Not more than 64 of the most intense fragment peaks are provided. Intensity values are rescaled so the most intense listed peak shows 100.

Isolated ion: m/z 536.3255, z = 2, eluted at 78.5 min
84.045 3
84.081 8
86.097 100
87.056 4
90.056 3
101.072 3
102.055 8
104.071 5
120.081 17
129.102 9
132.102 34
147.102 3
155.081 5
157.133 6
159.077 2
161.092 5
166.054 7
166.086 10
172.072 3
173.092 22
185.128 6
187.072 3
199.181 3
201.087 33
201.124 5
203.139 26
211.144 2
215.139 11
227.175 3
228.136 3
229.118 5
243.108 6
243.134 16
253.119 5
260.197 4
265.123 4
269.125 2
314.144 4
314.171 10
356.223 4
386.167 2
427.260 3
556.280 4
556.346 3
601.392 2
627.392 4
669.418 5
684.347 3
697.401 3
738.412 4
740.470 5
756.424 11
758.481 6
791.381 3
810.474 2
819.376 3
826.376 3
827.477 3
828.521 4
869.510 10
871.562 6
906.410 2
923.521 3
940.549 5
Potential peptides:
1. AEINKSLLAL [0.99]
Mods: none
Error: +2.7 ppm
Explained intensity: 67%
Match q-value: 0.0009
Order taken from the database: A1-E2, N4-L7
Interpreted peaks:
86.10  L/I immonium
132.10  y1
201.09  b2
203.14  y2
173.09  a2
243.13  int EI
756.42  b7
215.14  int EI-CO
869.51  b8
314.17  b3
102.06  E immonium
84.08  K-NH3 immonium
758.48  y7
871.56  y8
185.13  y2-H2O
940.55  b9
740.47  y7-H2O
201.12  int SL
738.41  b7-H2O
87.06  N immonium
923.52  b9-NH3
227.18  int LL
84.05  E-H2O immonium
228.14  int IN
199.18  int LL-CO

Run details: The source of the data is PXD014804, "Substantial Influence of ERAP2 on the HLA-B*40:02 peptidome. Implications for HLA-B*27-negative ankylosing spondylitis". Organism(s): Homo sapiens. Experimental condition: strain: HMy2.C1R transfected with HLA-B*40:02; material: B lymphoblastoid cells; extract: HLA class I-bound peptides (W6/32 immunoaffinity, acid elution). Undigested sample; no protease applied. Spectra were recorded on Q Exactive using HCD fragmentation.